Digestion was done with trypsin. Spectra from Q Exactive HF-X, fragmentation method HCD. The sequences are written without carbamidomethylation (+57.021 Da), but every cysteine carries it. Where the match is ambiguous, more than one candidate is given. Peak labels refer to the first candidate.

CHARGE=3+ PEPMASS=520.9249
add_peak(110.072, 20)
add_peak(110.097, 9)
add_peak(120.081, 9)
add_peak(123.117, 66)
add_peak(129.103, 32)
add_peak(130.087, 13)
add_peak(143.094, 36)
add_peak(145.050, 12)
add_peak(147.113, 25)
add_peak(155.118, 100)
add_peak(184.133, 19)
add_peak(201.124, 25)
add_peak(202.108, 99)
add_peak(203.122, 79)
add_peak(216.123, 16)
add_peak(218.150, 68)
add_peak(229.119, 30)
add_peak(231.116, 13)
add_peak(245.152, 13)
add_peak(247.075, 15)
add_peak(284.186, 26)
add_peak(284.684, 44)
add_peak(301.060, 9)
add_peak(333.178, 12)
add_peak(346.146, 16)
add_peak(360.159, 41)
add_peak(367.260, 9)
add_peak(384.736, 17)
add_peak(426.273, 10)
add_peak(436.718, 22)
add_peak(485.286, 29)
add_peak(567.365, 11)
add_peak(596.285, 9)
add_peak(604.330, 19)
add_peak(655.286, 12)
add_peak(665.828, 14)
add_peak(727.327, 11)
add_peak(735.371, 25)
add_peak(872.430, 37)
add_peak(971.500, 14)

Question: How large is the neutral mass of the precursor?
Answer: That works out to 1559.753 Da: (m/z − 1.00728) × 3.

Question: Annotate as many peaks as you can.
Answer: 147.113 [y1 +K], 218.150 [y2 +A], 333.178 [y3 +D], 604.330 [y6 +ATV], 735.371 [y7 +M], 872.430 [y8 +H], 436.718 [y8^2+], 971.500 [y9 +V], 665.828 [y12^2+ +DLM], 231.116 [b2 +VM], 346.146 [b3 +D], 129.103 [y1-H2O], 130.087 [y1-NH3], 201.124 [y2-NH3], 203.122 [a2], 360.159 [internal MDL], 110.072 [imm. H]

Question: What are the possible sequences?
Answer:
  VMDLMVHMATVDAK (confidence 99%)